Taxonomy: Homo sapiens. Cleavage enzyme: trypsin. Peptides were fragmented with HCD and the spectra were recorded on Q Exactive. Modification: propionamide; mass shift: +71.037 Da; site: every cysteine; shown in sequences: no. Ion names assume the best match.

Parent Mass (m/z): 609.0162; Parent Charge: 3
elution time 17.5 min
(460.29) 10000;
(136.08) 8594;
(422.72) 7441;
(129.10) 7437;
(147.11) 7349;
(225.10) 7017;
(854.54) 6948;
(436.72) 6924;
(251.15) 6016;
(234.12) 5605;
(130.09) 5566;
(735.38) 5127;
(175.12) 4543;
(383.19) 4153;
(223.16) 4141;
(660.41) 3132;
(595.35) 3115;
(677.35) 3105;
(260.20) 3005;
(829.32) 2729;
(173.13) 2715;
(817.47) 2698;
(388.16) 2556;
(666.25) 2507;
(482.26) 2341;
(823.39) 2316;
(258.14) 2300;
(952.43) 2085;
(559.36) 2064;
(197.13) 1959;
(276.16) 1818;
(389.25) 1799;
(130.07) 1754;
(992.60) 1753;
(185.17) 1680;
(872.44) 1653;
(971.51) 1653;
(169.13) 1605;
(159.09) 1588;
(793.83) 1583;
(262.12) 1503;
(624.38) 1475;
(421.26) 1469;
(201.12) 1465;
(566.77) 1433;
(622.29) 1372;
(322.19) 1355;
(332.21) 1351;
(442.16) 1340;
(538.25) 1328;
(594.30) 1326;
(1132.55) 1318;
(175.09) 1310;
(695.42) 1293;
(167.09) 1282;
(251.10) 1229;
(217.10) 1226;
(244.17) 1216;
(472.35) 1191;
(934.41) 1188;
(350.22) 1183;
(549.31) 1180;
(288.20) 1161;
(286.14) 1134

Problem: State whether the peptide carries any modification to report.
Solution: No, nothing to report.

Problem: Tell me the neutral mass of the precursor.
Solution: Using (m/z − 1.00728) × 3, the mass is 1824.027 Da.

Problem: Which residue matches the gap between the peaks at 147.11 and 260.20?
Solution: The difference is 113.09, which corresponds to leucine or isoleucine (L/I), residue mass 113.08.

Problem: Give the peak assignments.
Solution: 147.11 y1, 260.20 y2, 472.35 y4, 854.54 y8, 251.15 b2, 350.22 b3, 421.26 b4, 549.31 b5, 735.38 b7, 872.44 b8, 436.72 b8²⁺, 971.51 b9, 677.35 b13²⁺, 129.10 y1-H2O, 130.09 y1-NH3, 332.21 b3-H2O, 223.16 a2, 286.14 int. VAD, 383.19 int. PVAD, 482.26 int. PVADV

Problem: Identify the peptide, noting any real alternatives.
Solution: HLVAQEGHVPVADVLIK (99%)

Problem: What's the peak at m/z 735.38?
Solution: Ion b7 is the peak at m/z 735.38: the first 7 residues (HLVAQEG), charge 1+.

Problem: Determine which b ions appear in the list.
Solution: b2, b3, b4, b5, b7, b8, b9 and b13.

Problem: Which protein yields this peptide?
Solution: Ankyrin-1 (ANK1, P16157), residues 673 to 689.